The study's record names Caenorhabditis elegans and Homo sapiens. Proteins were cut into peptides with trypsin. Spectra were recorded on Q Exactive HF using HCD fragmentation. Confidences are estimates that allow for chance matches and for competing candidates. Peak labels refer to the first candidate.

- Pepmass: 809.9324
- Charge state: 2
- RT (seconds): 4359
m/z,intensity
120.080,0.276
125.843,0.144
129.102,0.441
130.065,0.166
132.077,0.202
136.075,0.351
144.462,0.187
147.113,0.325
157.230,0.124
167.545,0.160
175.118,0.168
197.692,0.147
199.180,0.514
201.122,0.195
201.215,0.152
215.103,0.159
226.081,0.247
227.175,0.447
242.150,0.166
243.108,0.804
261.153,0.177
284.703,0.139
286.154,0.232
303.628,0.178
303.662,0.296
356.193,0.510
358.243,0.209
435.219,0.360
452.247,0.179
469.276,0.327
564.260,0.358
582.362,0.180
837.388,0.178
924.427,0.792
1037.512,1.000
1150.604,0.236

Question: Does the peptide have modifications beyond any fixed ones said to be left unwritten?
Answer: Nope.

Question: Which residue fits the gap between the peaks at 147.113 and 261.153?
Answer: A residue mass of 114.043, that of asparagine (N), matches the observed gap of 114.040.

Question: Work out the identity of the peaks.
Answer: 1037.512 [y10], 243.108 [int NQ], 924.427 [y9], 199.180 [a2], 356.193 [int LNQ], 227.175 [b2], 129.102 [y1-H2O], 435.219 [y4], 564.260 [y5], 469.276 [b4], 147.113 [y1], 1150.604 [y11], 201.122 [int LS], 582.362 [b5], 452.247 [b4-NH3], 837.388 [y8], 261.153 [y2], 242.150 [int QI]

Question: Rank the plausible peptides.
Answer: LLNQILSSSVESSNK - 99%

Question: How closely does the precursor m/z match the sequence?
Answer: Against the calculated m/z of 809.9360, the error is -4.4 ppm.